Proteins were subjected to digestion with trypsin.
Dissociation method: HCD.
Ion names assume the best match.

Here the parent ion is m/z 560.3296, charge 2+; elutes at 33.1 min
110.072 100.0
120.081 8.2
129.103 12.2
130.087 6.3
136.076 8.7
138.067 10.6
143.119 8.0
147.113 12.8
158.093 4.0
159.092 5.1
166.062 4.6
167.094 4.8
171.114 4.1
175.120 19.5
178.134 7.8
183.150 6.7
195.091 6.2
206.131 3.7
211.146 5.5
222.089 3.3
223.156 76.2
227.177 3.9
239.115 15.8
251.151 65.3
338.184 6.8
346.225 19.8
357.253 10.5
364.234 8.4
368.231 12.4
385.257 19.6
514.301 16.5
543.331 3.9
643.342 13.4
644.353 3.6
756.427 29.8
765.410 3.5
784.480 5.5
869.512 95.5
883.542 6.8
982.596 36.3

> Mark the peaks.
175.120 y1+; 385.257 y3+; 514.301 y4+; 643.342 y5+; 756.427 y6+; 869.512 y7+; 982.596 y8+; 251.151 b2+; 364.234 b3+; 158.093 y1-NH3+; 368.231 y3-NH3+; 346.225 b3-H2O+; 223.156 a2+; 183.150 int. PI-CO; 211.146 int. PI; 227.177 int. LL; 110.072 imm(H)

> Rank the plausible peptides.
HLLLEEPIR
Assignment confidence: secure, 99%

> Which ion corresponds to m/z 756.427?
The peak at m/z 756.427 is the ion y6+, which here means the last 6 residues (LEEPIR), charge 1+.

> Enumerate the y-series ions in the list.
y1, y3, y4, y5, y6, y7 and y8.

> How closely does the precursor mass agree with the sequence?
m/z calculated: 560.3297. Resulting error: -0.1 ppm.